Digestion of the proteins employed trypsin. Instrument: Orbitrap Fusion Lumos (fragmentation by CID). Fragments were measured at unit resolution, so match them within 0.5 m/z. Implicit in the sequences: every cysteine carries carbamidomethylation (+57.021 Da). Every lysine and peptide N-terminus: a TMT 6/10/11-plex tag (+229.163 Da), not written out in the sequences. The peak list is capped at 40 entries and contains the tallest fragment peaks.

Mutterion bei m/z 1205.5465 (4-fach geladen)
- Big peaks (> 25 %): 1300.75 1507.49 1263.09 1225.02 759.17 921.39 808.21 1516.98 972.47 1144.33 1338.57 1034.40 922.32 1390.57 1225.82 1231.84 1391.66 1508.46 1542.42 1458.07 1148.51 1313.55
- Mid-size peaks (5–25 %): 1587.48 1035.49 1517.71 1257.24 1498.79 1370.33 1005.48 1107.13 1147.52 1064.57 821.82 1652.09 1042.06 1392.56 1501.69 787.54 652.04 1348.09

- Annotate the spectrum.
  808.21 (y6) | 921.39 (y7 +L) | 1034.40 (y8 +I) | 1147.52 (y9 +I) | 1390.57 (y12 +GGE) | 1542.42 (y25^2) | 1652.09 (y27^2 +GY) | 652.04 (b8^2) | 759.17 (b10^2 +VD) | 787.54 (b11^2 +G) | 1313.55 (b19^2) | 1458.07 (b21^2 +CE) | 972.47 (b21^3) | 1507.49 (b22^2 +V) | 1005.48 (b22^3) | 1587.48 (b23^2 +C) | 1225.02 (b28^3) | 1501.69 (y13-NH3) | 1231.84 (b18^2 or b7) | 1498.79 (b10-H2O or b22-NH3^2) | 1516.98 (b10 or b35^3) | 922.32 (y7 iso1) | 1035.49 (y8 iso1) | 1391.66 (y12 iso1)

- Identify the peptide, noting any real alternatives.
  KGEEEVTAVDGYETDHQDYCEVCQQGGEIILCDTCPR
Est. probability: 0.99

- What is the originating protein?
  Chromodomain-helicase-DNA-binding protein 4 (CHD4, Q14839), residues 354 to 390.

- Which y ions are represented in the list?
  y6, y7, y8, y9, y12, y25 and y27.

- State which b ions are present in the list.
  b8, b10, b11, b19, b21, b22, b23 and b28.